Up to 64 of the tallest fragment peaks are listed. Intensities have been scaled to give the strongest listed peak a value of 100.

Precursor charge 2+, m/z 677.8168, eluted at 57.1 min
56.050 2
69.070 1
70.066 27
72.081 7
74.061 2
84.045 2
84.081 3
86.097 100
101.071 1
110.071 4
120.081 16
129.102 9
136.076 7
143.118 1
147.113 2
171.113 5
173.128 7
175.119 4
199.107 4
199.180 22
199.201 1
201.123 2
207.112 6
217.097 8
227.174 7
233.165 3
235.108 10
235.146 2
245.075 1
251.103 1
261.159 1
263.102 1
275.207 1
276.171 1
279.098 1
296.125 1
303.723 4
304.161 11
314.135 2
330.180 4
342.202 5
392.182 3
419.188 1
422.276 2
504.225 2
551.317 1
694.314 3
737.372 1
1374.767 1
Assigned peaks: 175.119 -> y(1), 304.161 -> y(2), 419.188 -> y(3), 694.314 -> y(5), 504.225 -> y(8)²⁺, 235.108 -> b(2), 217.097 -> b(2)-H2O, 330.180 -> b(3)-H2O, 207.112 -> a(2), 171.113 -> internal-PT-CO, 173.128 -> internal-SL-CO, 199.107 -> internal-PT, 201.123 -> internal-SL, 245.075 -> internal-DE, 263.102 -> internal-DF, 296.125 -> internal-PTD-H2O, 314.135 -> internal-PTD, 70.066 -> Imm-P, 74.061 -> Imm-T, 84.045 -> Imm-E-H2O, 86.097 -> Imm-L/I, 101.071 -> Imm-Q, 120.081 -> Imm-F
Possible identities:
#1 FSLPTDFQDER 0.99
Modified residues: none | Formula: C60H87N15O21 | Backbone bonds with an ion: 6 of 10 | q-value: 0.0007 | Order not shown by the fragments: F1-S2, P4-D6, F7-Q8

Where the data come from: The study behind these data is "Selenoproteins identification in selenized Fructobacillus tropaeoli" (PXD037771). The sample was taken from Fructobacillus tropaeoli. Sample details: strain: CRL 2034; material: cell-free extract; medium: MRSf; time: 24 h growth; extract: size-exclusion chromatography selenium peak fraction, trypsin digest. Protease used: trypsin. Acquisition: HCD on Q Exactive HF.